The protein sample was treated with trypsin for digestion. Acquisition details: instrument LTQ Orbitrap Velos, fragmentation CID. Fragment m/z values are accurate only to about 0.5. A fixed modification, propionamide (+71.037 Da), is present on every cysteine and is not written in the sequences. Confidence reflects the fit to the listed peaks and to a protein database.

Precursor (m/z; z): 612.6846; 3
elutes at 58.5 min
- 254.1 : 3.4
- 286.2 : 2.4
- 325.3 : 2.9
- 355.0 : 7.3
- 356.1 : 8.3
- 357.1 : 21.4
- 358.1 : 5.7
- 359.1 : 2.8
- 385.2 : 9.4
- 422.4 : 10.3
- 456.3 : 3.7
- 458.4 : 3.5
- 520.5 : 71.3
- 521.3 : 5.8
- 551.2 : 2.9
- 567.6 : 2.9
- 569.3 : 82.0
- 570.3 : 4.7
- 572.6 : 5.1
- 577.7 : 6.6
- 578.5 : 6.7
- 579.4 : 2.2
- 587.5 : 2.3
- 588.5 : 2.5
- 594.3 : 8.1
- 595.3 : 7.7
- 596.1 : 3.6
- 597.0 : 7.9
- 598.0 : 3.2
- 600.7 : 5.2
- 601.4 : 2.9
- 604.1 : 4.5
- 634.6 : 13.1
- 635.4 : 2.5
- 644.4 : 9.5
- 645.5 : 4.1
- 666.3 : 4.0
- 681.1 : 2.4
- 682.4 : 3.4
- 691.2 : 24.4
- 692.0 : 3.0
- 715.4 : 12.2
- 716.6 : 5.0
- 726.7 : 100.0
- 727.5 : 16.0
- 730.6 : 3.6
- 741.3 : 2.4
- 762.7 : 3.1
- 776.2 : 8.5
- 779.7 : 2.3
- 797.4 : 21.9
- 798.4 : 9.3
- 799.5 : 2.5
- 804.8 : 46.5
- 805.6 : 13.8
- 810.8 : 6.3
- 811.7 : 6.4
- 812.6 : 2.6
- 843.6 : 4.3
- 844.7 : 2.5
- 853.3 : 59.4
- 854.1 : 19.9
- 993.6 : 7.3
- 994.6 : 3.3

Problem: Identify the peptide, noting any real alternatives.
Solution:
- MPGVAILDPVKAGEVAIR, near certain

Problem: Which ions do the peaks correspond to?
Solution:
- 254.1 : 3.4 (unknown)
- 286.2 : 2.4 (b3+)
- 325.3 : 2.9 (unknown)
- 355.0 : 7.3 (unknown)
- 356.1 : 8.3 (unknown)
- 357.1 : 21.4 (unknown)
- 358.1 : 5.7 (unknown)
- 359.1 : 2.8 (unknown)
- 385.2 : 9.4 (b4+)
- 422.4 : 10.3 (y8++)
- 456.3 : 3.7 (b5+)
- 458.4 : 3.5 (y4+)
- 520.5 : 71.3 (y10++)
- 521.3 : 5.8 (unknown)
- 551.2 : 2.9 (unknown)
- 567.6 : 2.9 (unknown)
- 569.3 : 82.0 (b6+ or y17+++)
- 570.3 : 4.7 (unknown)
- 572.6 : 5.1 (unknown)
- 577.7 : 6.6 (unknown)
- 578.5 : 6.7 (unknown)
- 579.4 : 2.2 (unknown)
- 587.5 : 2.3 (unknown)
- 588.5 : 2.5 (unknown)
- 594.3 : 8.1 (unknown)
- 595.3 : 7.7 (unknown)
- 596.1 : 3.6 (unknown)
- 597.0 : 7.9 (b12++)
- 598.0 : 3.2 (unknown)
- 600.7 : 5.2 (unknown)
- 601.4 : 2.9 (unknown)
- 604.1 : 4.5 (unknown)
- 634.6 : 13.1 (y12++)
- 635.4 : 2.5 (unknown)
- 644.4 : 9.5 (y6+)
- 645.5 : 4.1 (y6+ isotope)
- 666.3 : 4.0 (unknown)
- 681.1 : 2.4 (unknown)
- 682.4 : 3.4 (b7+)
- 691.2 : 24.4 (y13++)
- 692.0 : 3.0 (unknown)
- 715.4 : 12.2 (y7+)
- 716.6 : 5.0 (y7+ isotope)
- 726.7 : 100.0 (y14++)
- 727.5 : 16.0 (unknown)
- 730.6 : 3.6 (unknown)
- 741.3 : 2.4 (unknown)
- 762.7 : 3.1 (unknown)
- 776.2 : 8.5 (y15++)
- 779.7 : 2.3 (unknown)
- 797.4 : 21.9 (b8+)
- 798.4 : 9.3 (b8+ isotope)
- 799.5 : 2.5 (unknown)
- 804.8 : 46.5 (y16++)
- 805.6 : 13.8 (unknown)
- 810.8 : 6.3 (unknown)
- 811.7 : 6.4 (unknown)
- 812.6 : 2.6 (unknown)
- 843.6 : 4.3 (y8+)
- 844.7 : 2.5 (y8+ isotope)
- 853.3 : 59.4 (y17++)
- 854.1 : 19.9 (unknown)
- 993.6 : 7.3 (b10+)
- 994.6 : 3.3 (b10+ isotope)

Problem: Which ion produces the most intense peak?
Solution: m/z 726.7 is identified as y14++, representing the last 14 residues (AILDPVKAGEVAIR), charge 2+.